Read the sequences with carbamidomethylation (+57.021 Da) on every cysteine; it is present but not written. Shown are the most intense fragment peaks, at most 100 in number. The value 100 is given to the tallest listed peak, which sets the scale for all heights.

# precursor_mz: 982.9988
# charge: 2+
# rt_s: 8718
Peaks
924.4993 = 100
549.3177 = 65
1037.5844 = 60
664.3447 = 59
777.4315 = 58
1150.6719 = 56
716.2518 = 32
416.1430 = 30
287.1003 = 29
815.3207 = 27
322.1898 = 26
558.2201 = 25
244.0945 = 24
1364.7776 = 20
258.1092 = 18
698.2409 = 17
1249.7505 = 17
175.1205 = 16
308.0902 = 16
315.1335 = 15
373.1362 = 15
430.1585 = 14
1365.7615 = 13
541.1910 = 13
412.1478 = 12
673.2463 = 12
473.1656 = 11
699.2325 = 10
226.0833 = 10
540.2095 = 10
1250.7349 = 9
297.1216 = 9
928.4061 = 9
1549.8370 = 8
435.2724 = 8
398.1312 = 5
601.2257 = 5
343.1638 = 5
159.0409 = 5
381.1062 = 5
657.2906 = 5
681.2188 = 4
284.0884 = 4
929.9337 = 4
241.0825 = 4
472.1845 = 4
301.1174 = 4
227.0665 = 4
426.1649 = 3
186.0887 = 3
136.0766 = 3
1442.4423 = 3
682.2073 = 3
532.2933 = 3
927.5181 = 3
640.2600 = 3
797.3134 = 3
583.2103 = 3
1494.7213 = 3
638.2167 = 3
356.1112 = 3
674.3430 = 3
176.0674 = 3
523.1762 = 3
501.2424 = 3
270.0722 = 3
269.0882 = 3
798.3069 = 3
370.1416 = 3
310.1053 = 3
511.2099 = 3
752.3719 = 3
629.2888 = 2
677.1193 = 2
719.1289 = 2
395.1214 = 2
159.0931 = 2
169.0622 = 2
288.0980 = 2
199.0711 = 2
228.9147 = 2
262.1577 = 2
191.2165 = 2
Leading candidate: [+43.0058]-DQEGQDVLLFIDNIFR (80%)
Measured neutral mass: 1963.983 Da
Assigned peaks:
y1	175.1205
y2	322.1898
y3	435.2724
y4	549.3177
y5	664.3447
y6	777.4315
y7	924.4993
y8	1037.5844
y9	1150.6719
y11	1364.7776
y13	1549.8370
b1	159.0409
b2	287.1003
b3	416.1430
b4	473.1656
b5	601.2257
b6	716.2518
b7	815.3207
b8	928.4061
y4-NH3	532.2933
b2-H2O	269.0882
b2-NH3	270.0722
b3-H2O	398.1312
b5-H2O	583.2103
b6-H2O	698.2409
b6-NH3	699.2325
b7-H2O	797.3134
GQ internal	186.0887
QD internal	244.0945
QE internal	258.1092
QEG-H2O internal	297.1216
GQD internal	301.1174
QEG internal	315.1335
QDV internal	343.1638
EGQD internal	430.1585

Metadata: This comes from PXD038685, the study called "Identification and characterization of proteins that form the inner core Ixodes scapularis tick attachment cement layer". Organisms in this study: Ixodes scapularis and Oryctolagus cuniculus. Sample conditions: extract: urea protein extract, trypsin digest. Peptides were produced with trypsin as the protease. These spectra were measured on Q Exactive HF.